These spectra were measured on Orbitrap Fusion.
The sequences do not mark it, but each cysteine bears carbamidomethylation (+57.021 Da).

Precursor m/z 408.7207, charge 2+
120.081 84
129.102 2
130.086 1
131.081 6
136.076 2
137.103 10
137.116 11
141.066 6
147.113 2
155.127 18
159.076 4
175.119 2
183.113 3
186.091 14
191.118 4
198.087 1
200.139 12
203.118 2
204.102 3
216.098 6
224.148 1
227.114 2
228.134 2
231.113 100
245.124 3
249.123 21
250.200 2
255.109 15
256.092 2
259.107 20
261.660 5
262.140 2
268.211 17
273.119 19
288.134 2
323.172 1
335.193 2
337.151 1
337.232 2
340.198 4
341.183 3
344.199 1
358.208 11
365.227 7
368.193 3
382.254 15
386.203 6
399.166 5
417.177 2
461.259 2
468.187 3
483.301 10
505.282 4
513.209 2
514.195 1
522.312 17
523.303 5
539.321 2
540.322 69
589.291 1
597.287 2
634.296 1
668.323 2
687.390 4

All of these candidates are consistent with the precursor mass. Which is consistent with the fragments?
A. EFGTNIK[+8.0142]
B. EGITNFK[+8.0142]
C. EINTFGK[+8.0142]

Answer: A (EFGTNIK[+8.0142]). Matched ions (b and y): 7 for A, 3 for B and 3 for C.

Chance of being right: 99%
Assigned peaks: 155.127: y(1); 268.211: y(2); 382.254: y(3); 483.301: y(4); 540.322: y(5); 687.390: y(6); 344.199: y(6)^2+; 137.116: y(1)-H2O; 250.200: y(2)-H2O; 365.227: y(3)-NH3; 522.312: y(5)-H2O; 261.660: y(5)-H2O^2+; 335.193: y(6)-H2O^2+; 259.107: b(2)-H2O; 417.177: b(4)-H2O; 249.123: a(2); 131.081: int GT-CO; 141.066: int GT-H2O; 159.076: int GT; 198.087: int TN-H2O; 200.139: int NI-CO; 216.098: int TN; 228.134: int NI; 255.109: int GTN-H2O; 273.119: int GTN; 386.203: int GTNI; 120.081: imm. F